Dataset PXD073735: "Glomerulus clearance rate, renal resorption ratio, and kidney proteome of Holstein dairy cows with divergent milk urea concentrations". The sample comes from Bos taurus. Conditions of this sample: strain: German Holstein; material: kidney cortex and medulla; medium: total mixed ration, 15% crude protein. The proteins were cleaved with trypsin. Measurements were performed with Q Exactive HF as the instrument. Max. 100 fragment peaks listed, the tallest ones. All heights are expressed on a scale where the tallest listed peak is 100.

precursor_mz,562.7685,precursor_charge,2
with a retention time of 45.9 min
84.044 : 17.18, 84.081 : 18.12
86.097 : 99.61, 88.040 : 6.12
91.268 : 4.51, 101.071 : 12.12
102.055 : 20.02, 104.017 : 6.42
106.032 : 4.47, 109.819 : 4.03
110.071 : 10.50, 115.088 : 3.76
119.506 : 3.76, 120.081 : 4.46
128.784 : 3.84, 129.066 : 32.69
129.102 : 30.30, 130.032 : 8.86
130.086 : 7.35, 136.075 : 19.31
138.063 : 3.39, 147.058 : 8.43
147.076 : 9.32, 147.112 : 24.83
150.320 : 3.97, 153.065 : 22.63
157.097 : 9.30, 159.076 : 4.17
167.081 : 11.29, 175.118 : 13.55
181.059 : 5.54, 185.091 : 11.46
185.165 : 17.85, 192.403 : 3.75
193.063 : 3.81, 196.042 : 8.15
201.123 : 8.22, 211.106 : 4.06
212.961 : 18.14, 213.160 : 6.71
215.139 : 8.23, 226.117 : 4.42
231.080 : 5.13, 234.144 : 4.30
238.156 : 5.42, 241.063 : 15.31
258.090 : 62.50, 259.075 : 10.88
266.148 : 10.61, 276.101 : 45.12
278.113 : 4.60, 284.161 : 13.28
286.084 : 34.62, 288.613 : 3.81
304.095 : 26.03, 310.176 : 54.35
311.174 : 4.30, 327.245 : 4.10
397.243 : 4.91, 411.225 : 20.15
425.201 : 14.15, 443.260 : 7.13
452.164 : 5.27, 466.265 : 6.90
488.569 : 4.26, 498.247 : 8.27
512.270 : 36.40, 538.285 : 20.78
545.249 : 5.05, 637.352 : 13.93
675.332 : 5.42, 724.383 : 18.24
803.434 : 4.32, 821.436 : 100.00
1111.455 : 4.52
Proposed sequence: EC(pam)PSVLDYK
How sure: confident, 99%
PTMs: propionamide on C2; Cleavages seen: 8 of 8; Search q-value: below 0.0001; Protein: Phosphoserine aminotransferase (PSAT1, A0A3S5ZPF7); Residues: 291-299; Species: Bos taurus; Measured neutral mass: 1123.522 Da; Stretches of unproven order: none
Marked peaks: 84.044: imm. E-H2O; 84.081: imm. K-NH3; 86.097: imm. L/I; 88.040: imm. D; 102.055: a1; 129.102: y1-H2O; 130.086: y1-NH3; 136.075: imm. Y; 147.112: y1; 157.097: PS-CO internal; 167.081: PS-H2O internal; 185.091: PS internal; 185.165: VL-CO internal; 213.160: VL internal; 266.148: PSV-H2O internal; 276.101: a2; 284.161: PSV internal; 286.084: b2-H2O; 304.095: b2; 310.176: y2; 397.243: PSVL internal; 411.225: y7++; 425.201: y3; 498.247: y8++; 512.270: PSVLD internal; 538.285: y4; 637.352: y5; 675.332: PSVLDY internal; 724.383: y6; 803.434: y7-H2O; 821.436: y7